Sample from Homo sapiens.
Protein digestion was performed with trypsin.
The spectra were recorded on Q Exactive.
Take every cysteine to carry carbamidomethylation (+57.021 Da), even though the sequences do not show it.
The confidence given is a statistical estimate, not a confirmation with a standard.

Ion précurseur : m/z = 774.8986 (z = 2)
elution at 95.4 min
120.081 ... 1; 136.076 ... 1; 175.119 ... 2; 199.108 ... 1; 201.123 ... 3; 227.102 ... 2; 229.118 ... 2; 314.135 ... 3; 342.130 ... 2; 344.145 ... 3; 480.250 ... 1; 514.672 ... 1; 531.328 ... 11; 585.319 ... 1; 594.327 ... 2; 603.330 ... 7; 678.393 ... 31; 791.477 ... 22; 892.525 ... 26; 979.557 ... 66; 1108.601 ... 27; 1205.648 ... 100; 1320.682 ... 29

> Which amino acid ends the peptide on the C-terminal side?
Arginine, R.

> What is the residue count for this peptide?
The peptide has 14 residues.

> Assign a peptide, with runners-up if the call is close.
* VEDPESTLFGSVIR, probability 99%

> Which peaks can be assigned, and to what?
120.08 (imm(F)), 175.12 (y1), 199.11 (internal PE-28), 201.12 (a2), 227.10 (internal PE), 229.12 (b2), 314.14 (internal PES), 342.13 (internal EDP), 344.15 (b3), 531.33 (y5), 594.33 (y11-18^2+), 603.33 (y11^2+), 678.39 (y6), 791.48 (y7), 892.53 (y8), 979.56 (y9), 1108.60 (y10), 1205.65 (y11), 1320.68 (y12)